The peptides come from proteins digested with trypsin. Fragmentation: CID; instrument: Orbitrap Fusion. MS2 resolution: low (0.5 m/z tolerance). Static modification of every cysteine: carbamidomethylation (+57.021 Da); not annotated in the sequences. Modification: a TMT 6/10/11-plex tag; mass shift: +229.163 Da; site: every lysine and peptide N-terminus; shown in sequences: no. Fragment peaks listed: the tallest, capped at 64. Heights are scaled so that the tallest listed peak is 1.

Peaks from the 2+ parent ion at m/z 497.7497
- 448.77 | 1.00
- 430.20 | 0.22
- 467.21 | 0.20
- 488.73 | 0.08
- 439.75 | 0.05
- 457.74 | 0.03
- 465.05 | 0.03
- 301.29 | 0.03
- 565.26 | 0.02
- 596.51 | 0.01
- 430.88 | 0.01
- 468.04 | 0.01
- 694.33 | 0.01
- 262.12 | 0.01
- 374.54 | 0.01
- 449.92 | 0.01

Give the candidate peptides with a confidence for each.
1. APS[Phospho]PASR | probable

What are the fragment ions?
262.12 -> y2, 430.20 -> y4, 301.29 -> b1, 565.26 -> b3, 467.21 -> b3-H3PO4, 448.77 -> p-H3PO4²⁺, 488.73 -> p-H2O²⁺, 468.04 -> b3-H3PO4 13C

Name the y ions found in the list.
y2 and y4.

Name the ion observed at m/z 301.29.
Ion: b1. m/z: 301.29. Corresponds to the first residue (A), charge 1+.

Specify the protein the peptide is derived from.
Serine/arginine repetitive matrix protein 2 (Srrm2, Q8BTI8), residues 2379 to 2385.

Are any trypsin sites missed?
No.